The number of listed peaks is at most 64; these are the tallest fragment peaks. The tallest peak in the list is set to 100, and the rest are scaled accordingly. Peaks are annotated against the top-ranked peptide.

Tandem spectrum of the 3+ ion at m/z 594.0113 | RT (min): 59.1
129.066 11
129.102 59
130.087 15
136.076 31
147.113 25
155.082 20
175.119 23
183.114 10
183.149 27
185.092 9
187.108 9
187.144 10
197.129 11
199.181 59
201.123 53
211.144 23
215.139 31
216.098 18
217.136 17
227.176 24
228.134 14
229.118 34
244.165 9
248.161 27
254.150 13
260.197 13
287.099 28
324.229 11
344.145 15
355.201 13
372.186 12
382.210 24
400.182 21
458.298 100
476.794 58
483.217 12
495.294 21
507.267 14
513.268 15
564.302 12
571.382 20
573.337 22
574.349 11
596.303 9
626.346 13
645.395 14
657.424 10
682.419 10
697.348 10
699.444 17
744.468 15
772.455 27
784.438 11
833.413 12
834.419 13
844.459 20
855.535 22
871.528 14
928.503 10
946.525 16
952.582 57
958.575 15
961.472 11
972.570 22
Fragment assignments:
y1 147.113
y2 248.161
y4 458.298
y5 571.382
y6 699.444
y8 855.535
y9 952.582
y9(2+) 476.794
b2 227.176
b5 513.268
b6 626.346
y1-18 129.102
y1-17 130.087
y6-17 682.419
a2 199.181
internal PGV 254.150
internal N(deam)GN 287.099
internal IPI 324.229
internal TPGV 355.201
internal PGVQ 382.210
internal LN(deam)GN 400.182
internal PGVQI 495.294
Putative peptide: ILN(deam)GNITTPGVQIPITK
Estimated confidence: 0.80
Competing matches: ILNGN(deam)ITTPGVQIPITK [0.20]
The peaks do not settle the modification site.
Observed mass: 1779.012 Da

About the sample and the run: The sample was taken from Maribacter sp. MAR_2009_72. Sample details: strain: MAR_2009_72 (DSM 29384); material: cells; medium: HaHa_100V with 0.3 g/L casamino acids; treatment: galactose; dose: 2 g/L; time: harvest at OD600 0.25. Cleavage enzyme: trypsin. Spectra were recorded on Q Exactive HF using HCD fragmentation.